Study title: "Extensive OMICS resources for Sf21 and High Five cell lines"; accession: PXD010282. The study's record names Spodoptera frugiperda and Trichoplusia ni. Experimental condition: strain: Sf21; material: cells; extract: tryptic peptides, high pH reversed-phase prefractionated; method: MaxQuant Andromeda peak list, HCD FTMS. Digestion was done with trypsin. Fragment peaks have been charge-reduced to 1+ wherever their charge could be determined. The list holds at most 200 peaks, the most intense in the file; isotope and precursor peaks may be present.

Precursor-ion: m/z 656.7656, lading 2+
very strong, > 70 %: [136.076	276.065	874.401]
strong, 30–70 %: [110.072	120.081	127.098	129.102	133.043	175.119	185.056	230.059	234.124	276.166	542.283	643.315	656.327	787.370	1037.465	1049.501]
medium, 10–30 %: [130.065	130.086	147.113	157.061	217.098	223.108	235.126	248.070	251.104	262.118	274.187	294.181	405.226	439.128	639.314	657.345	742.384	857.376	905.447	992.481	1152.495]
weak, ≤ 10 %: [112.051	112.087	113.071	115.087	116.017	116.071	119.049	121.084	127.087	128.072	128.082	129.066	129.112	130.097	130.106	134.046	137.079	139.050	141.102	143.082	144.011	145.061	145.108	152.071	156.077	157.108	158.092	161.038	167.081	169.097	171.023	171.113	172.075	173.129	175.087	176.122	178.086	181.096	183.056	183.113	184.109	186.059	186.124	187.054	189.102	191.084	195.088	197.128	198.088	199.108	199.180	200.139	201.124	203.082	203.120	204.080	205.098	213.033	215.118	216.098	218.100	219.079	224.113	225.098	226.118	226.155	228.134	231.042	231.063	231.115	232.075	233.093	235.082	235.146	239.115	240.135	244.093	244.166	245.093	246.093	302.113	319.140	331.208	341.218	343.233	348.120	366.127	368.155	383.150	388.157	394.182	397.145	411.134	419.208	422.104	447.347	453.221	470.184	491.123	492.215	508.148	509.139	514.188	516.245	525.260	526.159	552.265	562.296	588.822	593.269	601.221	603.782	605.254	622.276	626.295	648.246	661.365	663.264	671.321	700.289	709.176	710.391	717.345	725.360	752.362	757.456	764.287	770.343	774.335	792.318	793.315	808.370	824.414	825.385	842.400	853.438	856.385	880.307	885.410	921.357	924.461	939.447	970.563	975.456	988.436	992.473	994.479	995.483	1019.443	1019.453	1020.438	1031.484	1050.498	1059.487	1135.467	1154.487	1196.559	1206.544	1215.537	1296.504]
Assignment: C[Carbamidomethyl]DYSMNHMVR - 99%
Formula: C52H81N17O17S3
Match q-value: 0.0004
Identified fragments: 874.401 = y7; 276.065 = b2; 136.076 = imm(Y); 175.119 = y1; 1037.465 = y8; 133.043 = a1; 787.370 = y6; 542.283 = y4; 110.072 = imm(H); 405.226 = y3; 251.104 = int YS; 1152.495 = y9; 439.128 = b3; 248.070 = a2; 274.187 = y2; 857.376 = y7-17; 223.108 = int YS-28; 383.150 = int MNH; 112.087 = imm(R-17); 411.134 = a3; 1020.438 = y8-17; 158.092 = y1-17; 525.260 = y4-17; 508.148 = b4-18; 137.079 = imm(Y) 13C; 770.343 = y6-17; 233.093 = int YS-18; 366.127 = int DYS; 648.246 = prec-17^2; 157.108 = y1-18; 348.120 = int DYS-18; 470.184 = int SMNH; 191.084 = int SM-28; 526.159 = b4; 224.113 = int YS-28 13C; 856.385 = y7-18; 1019.453 = y8-18; 176.122 = y1 13C; 231.115 = int MV; 514.188 = int MNHM; 134.046 = a1 13C; 219.079 = int SM; 1135.467 = y9-17; 129.112 = imm(R); 203.120 = int MV-28